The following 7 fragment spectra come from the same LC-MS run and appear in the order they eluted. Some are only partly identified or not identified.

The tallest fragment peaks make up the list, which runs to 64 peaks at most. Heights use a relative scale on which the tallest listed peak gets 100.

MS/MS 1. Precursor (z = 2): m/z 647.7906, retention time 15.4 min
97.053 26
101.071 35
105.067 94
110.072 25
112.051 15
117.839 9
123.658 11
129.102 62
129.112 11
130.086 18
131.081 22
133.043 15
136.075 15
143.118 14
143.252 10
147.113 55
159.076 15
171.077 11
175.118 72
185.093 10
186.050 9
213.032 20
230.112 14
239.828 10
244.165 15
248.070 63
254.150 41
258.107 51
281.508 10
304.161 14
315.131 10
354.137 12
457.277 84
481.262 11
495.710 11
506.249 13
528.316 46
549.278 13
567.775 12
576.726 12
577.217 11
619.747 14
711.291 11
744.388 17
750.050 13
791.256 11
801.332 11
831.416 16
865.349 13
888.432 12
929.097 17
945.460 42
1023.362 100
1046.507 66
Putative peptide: SC(+57.02)TGGSSEAPNVK via the M+1 peak (confident, 99%)
Modified residues: carbamidomethylation on C2
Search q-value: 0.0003
From protein: Major surface trophozoite antigen 11 (TSP11, Q03185)
Identified fragments:
y1 +K	147.113
y4 +PNV	457.277
y5 +A	528.316
y7 +SE	744.388
y8 +S	831.416
y9 +G	888.432
y10 +G	945.460
y11 +T	1046.507
b2 +SC(+57.02)	248.070
y1-H2O	129.102
y1-NH3	130.086
immonium C(cam)	133.043

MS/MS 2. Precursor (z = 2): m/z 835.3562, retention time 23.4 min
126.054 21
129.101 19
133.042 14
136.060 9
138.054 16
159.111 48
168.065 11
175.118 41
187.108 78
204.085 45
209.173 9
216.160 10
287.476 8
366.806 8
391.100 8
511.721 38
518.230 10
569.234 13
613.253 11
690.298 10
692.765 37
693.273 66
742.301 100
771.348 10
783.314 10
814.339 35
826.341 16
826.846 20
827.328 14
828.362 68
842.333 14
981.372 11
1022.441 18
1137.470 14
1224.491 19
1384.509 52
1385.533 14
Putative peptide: SVVC(+57.02)SDH(+57.02)GTC(+57.02)TAYR (leaning, 75%)
Identified fragments:
y1 +R	175.118
y6	771.348
y7 +G	828.362
y8 +H(+57.02)	1022.441
y8++	511.721
y9 +D	1137.470
y9++	569.234
y10 +S	1224.491
y11 +C(+57.02)	1384.509
y11++	692.765
y12++ +V	742.301
b2 +SV	187.108
b7	842.333
y13-NH3++	783.314
a2	159.111
prec-H2O++	826.341
prec-NH3++	826.846
immonium C(cam)	133.042

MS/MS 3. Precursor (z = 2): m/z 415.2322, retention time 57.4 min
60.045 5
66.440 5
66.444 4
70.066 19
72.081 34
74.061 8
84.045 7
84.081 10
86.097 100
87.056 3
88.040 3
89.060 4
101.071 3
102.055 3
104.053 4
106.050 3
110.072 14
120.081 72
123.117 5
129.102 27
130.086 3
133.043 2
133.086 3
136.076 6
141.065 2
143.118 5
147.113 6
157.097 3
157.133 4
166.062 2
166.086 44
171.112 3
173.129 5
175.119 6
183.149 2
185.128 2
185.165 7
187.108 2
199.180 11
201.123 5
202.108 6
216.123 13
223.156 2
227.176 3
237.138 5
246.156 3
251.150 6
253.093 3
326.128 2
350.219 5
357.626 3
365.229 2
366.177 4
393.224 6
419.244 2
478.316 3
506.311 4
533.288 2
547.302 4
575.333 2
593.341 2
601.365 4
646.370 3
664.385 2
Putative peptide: GVVHISAF (fairly confident, 95%)
Modified residues: none
Precursor error: +0.6 ppm
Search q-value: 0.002
Identified fragments:
y1 +F	166.086
b2 +GV	157.097
b4 +VH	393.224
b5 +I	506.311
b6 +S	593.341
b7 +A	664.385
b6-H2O	575.333
b7-H2O	646.370
a2	129.102
a4	365.229
a5	478.316
int. IS-CO	173.129
int. IS	201.123
int. HI-CO	223.156
int. HI	251.150
int. VHI	350.219
immonium S	60.045
immonium V	72.081
immonium L/I	86.097
immonium H	110.072
immonium F	120.081

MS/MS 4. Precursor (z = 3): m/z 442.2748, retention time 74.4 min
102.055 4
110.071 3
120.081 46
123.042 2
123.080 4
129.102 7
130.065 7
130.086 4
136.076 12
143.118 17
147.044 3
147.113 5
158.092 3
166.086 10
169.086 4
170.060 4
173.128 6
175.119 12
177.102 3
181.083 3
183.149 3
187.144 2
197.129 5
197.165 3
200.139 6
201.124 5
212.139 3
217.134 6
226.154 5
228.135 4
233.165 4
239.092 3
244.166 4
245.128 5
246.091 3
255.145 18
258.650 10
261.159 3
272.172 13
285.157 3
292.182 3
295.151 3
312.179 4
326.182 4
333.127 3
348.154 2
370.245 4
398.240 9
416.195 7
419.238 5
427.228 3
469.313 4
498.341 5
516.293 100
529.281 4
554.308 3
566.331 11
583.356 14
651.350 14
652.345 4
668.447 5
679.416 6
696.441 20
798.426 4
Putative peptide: (+57.02)-KLAVNLIPFPR (doubtful, 30%)
Identified fragments:
y1 +R	175.119
y2 +P	272.172
y3 +F	419.238
y4 +P	516.293
y4++	258.650
b3 +(+57.02)-KLA	370.245
b4 +V	469.313
b5 +N	583.356
b5++	292.182
b6 +L	696.441
y1-NH3	158.092
y2-NH3	255.145
b4-H2O++	226.154
b5-NH3	566.331
b6-NH3	679.416
a6	668.447
int. NL-CO	200.139
int. PF-CO	217.134
int. NL	228.135
int. PF	245.128
int. AVN	285.157
int. LAVN	398.240
immonium F	120.081

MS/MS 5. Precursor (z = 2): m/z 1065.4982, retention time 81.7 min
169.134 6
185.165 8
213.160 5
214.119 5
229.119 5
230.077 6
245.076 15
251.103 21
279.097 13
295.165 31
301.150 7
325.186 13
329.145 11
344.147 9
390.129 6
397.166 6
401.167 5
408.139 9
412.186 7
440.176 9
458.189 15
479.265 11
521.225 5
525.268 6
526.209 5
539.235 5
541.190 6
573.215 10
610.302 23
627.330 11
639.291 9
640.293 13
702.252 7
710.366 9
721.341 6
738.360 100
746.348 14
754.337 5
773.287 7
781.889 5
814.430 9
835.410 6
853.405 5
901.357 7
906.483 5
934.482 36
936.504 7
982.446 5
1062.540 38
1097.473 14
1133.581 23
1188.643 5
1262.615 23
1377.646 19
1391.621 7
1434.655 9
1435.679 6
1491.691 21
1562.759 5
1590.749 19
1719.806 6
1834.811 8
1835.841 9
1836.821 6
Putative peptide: VLEHMQPVQAEDGGVEDYL via the M+1 peak (confident, 99%)
Modified residues: none
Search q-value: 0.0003
From protein: Alpha-SNAP (GL50803_0017224, A8B9B7)
Identified fragments:
y2 +YL	295.165
y4 +ED	539.235
y13	1391.621
b2 +VL	213.160
b4 +EH	479.265
b5 +M	610.302
b6 +Q	738.360
b7 +P	835.410
b8 +V	934.482
b9 +Q	1062.540
b10 +A	1133.581
b11 +E	1262.615
b12 +D	1377.646
b13 +G	1434.655
b14 +G	1491.691
b14++	746.348
b15 +V	1590.749
b16 +E	1719.806
b17 +D	1834.811
y4-H2O	521.225
a2	185.165
a6	710.366
a8	906.483
a15	1562.759
int. GGV	214.119
int. VE	229.119
int. DGG	230.077
int. ED	245.076
int. DY-CO	251.103
int. DY	279.097
int. QPV	325.186
int. QAE	329.145
int. VED	344.147
int. EDY-H2O	390.129
int. HMQ	397.166
int. GVED	401.167
int. EDY	408.139
int. PVQAE	525.268
int. EHMQ	526.209
int. PVQAED	640.293

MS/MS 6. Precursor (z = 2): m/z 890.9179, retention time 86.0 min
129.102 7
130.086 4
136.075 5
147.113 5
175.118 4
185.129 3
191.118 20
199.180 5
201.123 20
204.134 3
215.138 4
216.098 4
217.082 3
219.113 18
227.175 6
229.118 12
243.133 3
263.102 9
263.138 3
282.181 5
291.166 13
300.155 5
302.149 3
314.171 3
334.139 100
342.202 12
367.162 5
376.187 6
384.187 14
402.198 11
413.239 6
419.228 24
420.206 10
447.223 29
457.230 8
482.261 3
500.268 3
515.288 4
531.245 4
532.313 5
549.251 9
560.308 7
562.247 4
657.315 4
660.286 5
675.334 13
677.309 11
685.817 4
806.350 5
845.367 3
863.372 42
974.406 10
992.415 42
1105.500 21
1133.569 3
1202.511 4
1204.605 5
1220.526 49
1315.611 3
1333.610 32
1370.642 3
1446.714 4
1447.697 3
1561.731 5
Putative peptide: AFDILDIEGEQEEGSK via the M+1 peak (confident, 99%)
Modified residues: none
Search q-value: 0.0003
From protein: Selenocysteine-specific translation elongation factor (GL50803_0017460, A8B9S8)
Identified fragments:
y1 +K	147.113
y3 +GS	291.166
y4 +E	420.206
y5 +E	549.251
y6 +Q	677.309
y7 +E	806.350
y8 +G	863.372
y9 +E	992.415
y10 +I	1105.500
y11 +D	1220.526
y12 +L	1333.610
y14 +DI	1561.731
b2 +AF	219.113
b3 +D	334.139
b4 +I	447.223
b5 +L	560.308
b6 +D	675.334
y1-H2O	129.102
y1-NH3	130.086
y4-H2O	402.198
y5-H2O	531.245
y6-NH3	660.286
y8-H2O	845.367
y9-H2O	974.406
y11-H2O	1202.511
y12-H2O	1315.611
a2	191.118
a4	419.228
a5	532.313
int. IL-CO	199.180
int. DI-CO	201.123
int. IE-CO	215.138
int. IL	227.175
int. DI	229.118
int. IE	243.133
int. FD	263.102
int. IEG	300.155
int. DIL	342.202
int. FDI	376.187
int. DILD	457.230

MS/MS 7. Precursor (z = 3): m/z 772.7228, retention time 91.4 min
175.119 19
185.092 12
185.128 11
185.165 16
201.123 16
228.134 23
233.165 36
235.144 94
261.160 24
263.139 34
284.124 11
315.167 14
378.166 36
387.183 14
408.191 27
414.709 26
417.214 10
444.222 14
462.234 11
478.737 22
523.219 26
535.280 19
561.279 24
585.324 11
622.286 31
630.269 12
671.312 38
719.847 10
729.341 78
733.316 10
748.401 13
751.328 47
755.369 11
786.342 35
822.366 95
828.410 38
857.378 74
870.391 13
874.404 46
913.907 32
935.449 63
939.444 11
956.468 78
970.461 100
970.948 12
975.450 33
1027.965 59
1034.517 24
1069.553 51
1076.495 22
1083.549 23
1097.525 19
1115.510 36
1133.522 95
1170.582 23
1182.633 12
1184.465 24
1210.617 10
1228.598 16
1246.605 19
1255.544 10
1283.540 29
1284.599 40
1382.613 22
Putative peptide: KADEDAVVQLLGTTTPDEWAR via the M+1 peak (confident, 99%)
Modified residues: none
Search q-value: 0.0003
From protein: Alpha-10 giardin (GL50803_005649, A0A644F7T7)
Identified fragments:
y1 +R	175.119
y4 +EWA	561.279
y6++ +PD	387.183
y7 +T	874.404
y8 +T	975.450
y9 +T	1076.495
y10 +G	1133.522
y11 +L	1246.605
b3 +KAD	315.167
b6 +EDA	630.269
b7 +V	729.341
b8 +V	828.410
b8++	414.709
b9 +Q	956.468
b9++	478.737
b10 +L	1069.553
b10++	535.280
b11 +L	1182.633
y7-NH3	857.378
y10-H2O	1115.510
y11-H2O	1228.598
b9-NH3	939.444

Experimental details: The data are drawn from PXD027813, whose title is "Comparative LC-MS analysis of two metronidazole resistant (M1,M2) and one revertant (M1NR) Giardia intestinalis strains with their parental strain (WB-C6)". Source organism: Giardia lamblia ATCC 50803. The sample: material: trophozoite cells; medium: TYI-S-33; strain: WB-C6; genotype: parental, metronidazole sensitive. Digestion protease: trypsin. Mass spectrometer: Q Exactive Plus. Fragmentation method: HCD.